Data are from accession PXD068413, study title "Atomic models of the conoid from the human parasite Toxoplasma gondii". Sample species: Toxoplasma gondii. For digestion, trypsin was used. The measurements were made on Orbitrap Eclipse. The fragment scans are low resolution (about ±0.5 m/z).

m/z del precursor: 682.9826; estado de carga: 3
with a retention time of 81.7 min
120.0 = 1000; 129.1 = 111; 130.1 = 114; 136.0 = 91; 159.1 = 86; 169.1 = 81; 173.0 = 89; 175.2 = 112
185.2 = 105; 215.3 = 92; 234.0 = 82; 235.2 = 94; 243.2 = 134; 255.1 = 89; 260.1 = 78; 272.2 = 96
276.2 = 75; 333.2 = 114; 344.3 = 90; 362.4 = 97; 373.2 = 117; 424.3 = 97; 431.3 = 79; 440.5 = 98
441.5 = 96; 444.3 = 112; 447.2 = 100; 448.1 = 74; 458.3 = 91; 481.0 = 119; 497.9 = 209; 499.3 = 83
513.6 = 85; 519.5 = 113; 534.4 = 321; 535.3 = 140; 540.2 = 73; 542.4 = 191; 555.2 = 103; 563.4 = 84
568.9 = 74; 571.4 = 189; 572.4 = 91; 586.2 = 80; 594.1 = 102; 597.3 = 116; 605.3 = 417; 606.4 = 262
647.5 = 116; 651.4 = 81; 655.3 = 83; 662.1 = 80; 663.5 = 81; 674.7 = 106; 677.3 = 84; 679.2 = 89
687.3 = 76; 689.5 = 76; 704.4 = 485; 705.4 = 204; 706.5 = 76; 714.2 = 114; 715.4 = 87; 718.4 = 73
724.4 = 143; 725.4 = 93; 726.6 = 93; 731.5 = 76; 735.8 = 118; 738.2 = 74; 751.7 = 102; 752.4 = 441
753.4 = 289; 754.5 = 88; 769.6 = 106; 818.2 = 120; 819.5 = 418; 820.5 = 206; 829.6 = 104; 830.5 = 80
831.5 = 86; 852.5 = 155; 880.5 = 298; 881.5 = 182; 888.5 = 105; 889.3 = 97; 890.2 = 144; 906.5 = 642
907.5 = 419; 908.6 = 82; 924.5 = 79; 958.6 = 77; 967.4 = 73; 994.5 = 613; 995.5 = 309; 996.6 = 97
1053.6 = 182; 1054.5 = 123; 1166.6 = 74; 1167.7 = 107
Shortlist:
  DRWFFQNFSDGLSNGEK | 99%
Modified residues: none
Chemical formula: C92H127N25O29
Precursor error: +1.4 ppm
Intensity explained: 55%
Backbone bonds with an ion: 14 of 16
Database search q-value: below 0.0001
Source protein: Rhoptry protein, putative (TGME49_315210, S8G2G8)
Residues: 24-40
Protein's organism: Toxoplasma gondii
Residues whose order the peaks leave open: D1-R2, E16-K17
Fragment assignments:
- immonium F, 120.0
- immonium W, 159.1
- b2+, 272.2
- y2+, 276.2
- y3+, 333.2
- y4+, 447.2
- b3+, 458.3
- b7++, 497.9
- y5+, 534.4
- y5+ M+1, 535.3
- b8++, 571.4
- b4+, 605.3
- y6+, 647.5
- b10-H2O++, 663.5
- parent-H2O+++, 677.3
- y7-NH3+, 687.3
- y7+, 704.4
- y7+ M+1, 705.4
- a5+, 724.4
- b5+, 752.4
- y8+, 819.5
- y8+ M+1, 820.5
- a6+, 852.5
- b6+, 880.5
- b6+ M+1, 881.5
- y15++ or y9-H2O+, 888.5
- y9+, 906.5
- y9+ M+1, 907.5
- b7+, 994.5
- b7+ M+1, 995.5
- y10+, 1053.6
- y10+ M+1, 1054.5
- y11+, 1167.7